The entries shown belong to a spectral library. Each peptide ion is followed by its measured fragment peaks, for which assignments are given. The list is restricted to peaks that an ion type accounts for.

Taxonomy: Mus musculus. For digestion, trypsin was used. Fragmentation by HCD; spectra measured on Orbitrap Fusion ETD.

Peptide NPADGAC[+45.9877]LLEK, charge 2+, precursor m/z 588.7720
129.102[586] y1-18
130.086[412] y1-17
147.113[783] y1
184.108[144] a2
195.076[342] b2-17
212.103[437] b2
258.146[355] y2-18
266.114[327] b3-17
276.155[274] y2
284.124[205] PAD internal
389.241[409] y3
393.091[144] DGAC[+45.9877] internal
502.324[202] y4
531.754[387] y10^2
651.323[792] y5
722.355[207] y6
779.380[678] y7
876.402[174] y8-18
894.408[999] y8
965.448[887] y9
P(correct): 0.99

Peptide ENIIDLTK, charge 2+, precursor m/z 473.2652
129.102[223] y1-18
130.086[131] y1-17
147.113[306] y1
187.145[25] LT-28 internal
197.128[34] LT-18 internal
199.181[96] II-28 internal
200.140[95] NI-28 internal
201.124[116] ID-28 internal
215.139[54] LT internal
216.099[52] a2
226.083[330] b2-18
227.067[31] b2-17
227.176[35] II internal
228.135[42] NI internal
229.119[165] ID internal
230.150[107] y2-18
244.094[209] b2
248.161[539] y2
312.158[54] DLT-18 internal
330.167[81] DLT internal
339.167[129] b3-18
342.203[188] IID internal
343.235[37] y3-18
357.176[23] b3
361.245[308] y3
443.252[66] IDLT internal
458.262[83] y4-18
459.249[45] y4-17
476.273[999] y4
571.346[53] y5-18
589.357[886] y5
702.442[266] y6
799.462[29] y7-17
816.484[49] y7
P(correct): 0.99